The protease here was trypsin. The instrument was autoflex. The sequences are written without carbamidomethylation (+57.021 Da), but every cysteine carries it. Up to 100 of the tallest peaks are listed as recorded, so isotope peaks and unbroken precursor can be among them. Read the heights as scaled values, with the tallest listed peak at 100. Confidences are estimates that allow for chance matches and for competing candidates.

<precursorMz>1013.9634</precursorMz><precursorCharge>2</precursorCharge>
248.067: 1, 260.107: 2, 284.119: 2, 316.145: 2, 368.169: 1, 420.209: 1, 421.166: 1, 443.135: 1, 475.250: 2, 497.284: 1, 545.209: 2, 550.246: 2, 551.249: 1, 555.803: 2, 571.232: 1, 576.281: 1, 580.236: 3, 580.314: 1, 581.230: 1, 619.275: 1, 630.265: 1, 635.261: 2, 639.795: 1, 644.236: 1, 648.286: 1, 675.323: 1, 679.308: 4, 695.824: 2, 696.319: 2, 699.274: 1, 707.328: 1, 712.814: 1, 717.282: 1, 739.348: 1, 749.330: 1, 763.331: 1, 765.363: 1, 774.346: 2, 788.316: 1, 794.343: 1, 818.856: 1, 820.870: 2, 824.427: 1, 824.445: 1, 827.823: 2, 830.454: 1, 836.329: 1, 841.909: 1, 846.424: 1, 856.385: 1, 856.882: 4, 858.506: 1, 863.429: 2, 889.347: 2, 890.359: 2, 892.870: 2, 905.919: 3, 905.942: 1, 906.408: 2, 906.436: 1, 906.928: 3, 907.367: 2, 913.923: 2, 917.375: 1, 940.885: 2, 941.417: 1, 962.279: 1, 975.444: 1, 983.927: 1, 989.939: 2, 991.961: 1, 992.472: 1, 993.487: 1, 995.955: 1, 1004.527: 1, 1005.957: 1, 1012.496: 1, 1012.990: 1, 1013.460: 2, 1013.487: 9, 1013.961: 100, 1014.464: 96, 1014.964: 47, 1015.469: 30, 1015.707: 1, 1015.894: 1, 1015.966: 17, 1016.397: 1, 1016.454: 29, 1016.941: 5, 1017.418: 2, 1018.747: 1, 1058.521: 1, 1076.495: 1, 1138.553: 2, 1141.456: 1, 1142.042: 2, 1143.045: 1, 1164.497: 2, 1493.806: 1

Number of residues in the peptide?
19 residues.

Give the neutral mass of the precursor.
2025.912 Da = 2 × (m/z − 1.00728).

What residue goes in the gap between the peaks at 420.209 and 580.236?
The gap is 160.027, which matches cysteine (C) with carbamidomethylation, residue mass 160.031.

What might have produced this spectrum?
TDVAYSHDGAFLAVCDASK [0.99]

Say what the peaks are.
ion	m/z
y(4)+	420.209
y(5)+ +C	580.236
y(6)+ +V	679.308
y(8)+ +LA	863.429
y(11)+ +GAF	1138.553
y(13)++ +HD	695.824
y(14)++ +S	739.348
y(15)++ +Y	820.870
y(16)++ +A	856.385
y(17)++ +V	905.919
b(3)+ +TDV	316.145
b(5)+ +AY	550.246
b(7)+ +SH	774.346
b(10)+ +DGA	1017.418
b(11)+ +F	1164.497
b(6)-H2O+	619.275
p++	1013.961
y(13)++ isotope	696.319
p++ isotope	1014.464
p++ 2nd isotope	1014.964
p++ 3rd isotope	1015.469

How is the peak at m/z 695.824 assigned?
The peak at m/z 695.824 is assigned to y(13)++, which represents the last 13 residues (HDGAFLAVCDASK), charge 2+.

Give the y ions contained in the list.
y4, y5, y6, y8, y11, y13, y14, y15, y16 and y17.

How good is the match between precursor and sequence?
Error +1.0 ppm vs. calculated m/z 1013.9624.